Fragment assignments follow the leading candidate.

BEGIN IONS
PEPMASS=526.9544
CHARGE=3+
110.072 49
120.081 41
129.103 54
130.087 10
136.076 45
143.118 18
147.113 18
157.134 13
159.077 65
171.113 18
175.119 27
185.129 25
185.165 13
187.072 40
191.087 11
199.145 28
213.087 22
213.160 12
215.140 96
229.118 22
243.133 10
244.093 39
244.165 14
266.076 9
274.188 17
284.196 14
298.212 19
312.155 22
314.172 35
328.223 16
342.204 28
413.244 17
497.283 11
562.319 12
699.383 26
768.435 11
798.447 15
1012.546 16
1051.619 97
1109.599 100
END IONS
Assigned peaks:
ion	m/z
y_1	147.113
y_5	562.319
y_6	699.383
y_7	798.447
y_9	1012.546
y_10	1109.599
b_2	187.072
b_3	244.093
y_1-18	129.103
y_1-17	130.087
a_2	159.077
int(GLL)	284.196
int(PDV)	312.155
int(DVV)	314.172
imm(H)	110.072
Putative IDs:
1) DAGLLPDVVHTSVQK - secure, 99%
Molecular formula: C69H115N19O23; Precursor mass error: +0.0 ppm; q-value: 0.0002; Measured neutral mass: 1577.841 Da; Order taken from the database: D1-A2, D7-V8, T11-Q14

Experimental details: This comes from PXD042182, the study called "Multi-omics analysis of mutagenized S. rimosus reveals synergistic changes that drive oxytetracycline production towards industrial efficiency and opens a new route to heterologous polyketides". organism=Streptomyces rimosus subsp. rimosus. Sample details: material: cells. Digestion protease: trypsin. The data come from Q Exactive HF. The software merged each recognised isotope cluster into one peak at charge 1.